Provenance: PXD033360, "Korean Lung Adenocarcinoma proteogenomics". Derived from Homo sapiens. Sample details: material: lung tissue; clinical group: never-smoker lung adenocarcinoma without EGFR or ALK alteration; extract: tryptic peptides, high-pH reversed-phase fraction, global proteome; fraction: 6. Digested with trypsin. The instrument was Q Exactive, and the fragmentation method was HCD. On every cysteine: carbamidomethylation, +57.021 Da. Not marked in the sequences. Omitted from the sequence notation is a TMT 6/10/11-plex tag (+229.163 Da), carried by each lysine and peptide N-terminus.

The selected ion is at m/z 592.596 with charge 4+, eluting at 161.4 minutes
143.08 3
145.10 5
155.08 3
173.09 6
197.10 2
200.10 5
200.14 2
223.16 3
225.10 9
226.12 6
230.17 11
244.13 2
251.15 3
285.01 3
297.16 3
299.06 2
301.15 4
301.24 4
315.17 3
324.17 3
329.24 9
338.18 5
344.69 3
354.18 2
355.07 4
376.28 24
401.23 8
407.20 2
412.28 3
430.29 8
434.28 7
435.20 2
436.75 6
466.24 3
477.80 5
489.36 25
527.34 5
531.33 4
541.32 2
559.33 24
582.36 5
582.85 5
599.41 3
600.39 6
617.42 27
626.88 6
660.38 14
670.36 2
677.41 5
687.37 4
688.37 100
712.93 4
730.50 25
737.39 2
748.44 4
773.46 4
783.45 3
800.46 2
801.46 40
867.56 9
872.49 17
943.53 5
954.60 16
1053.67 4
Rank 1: VTEELAAATAQVSHLQLK
Estimated confidence: 99%
Modified residues: only the fixed ones
Chemical formula: C99[13C]8H181N25[15N]2O32
Theoretical neutral mass: 2366.3575 Da
Bond coverage: 16 of 17
Taxon: Homo sapiens
Observed mass: 2366.355 Da
Peak assignments: 143.08: internal AA, 145.10: internal AT-CO, 155.08: internal AT-H2O, 173.09: internal AT, 197.10: internal SH-CO, 200.10: internal AQ, 223.16: internal HL-CO, 225.10: internal SH, 226.12: internal AAT-H2O, 230.17: intact tag, 244.13: internal AAT, 251.15: internal HL, 297.16: internal QVS-H2O, 301.15: internal TAQ, 301.24: a1, 315.17: internal QVS, 324.17: internal VSH, 329.24: b1, 338.18: internal SHL, 376.28: y1, 412.28: b2-H2O, 430.29: b2, 434.28: y5++, 466.24: internal SHLQ, 477.80: y6++, 489.36: y2, 527.34: y7++, 531.33: a3, 541.32: b3-H2O, 559.33: b3, 582.36: y8-H2O++, 582.85: y8-NH3++, 599.41: y3-H2O, 600.39: y3-NH3, 617.42: y3, 626.88: y9++, 660.38: a4, 670.36: b4-H2O, 677.41: y10++, 688.37: b4, 712.93: y11++, 730.50: y4, 748.44: y12++, 773.46: a5, 783.45: b5-H2O, 801.46: b5, 867.56: y5, 872.49: b6, 943.53: b7, 954.60: y6, 1053.67: y7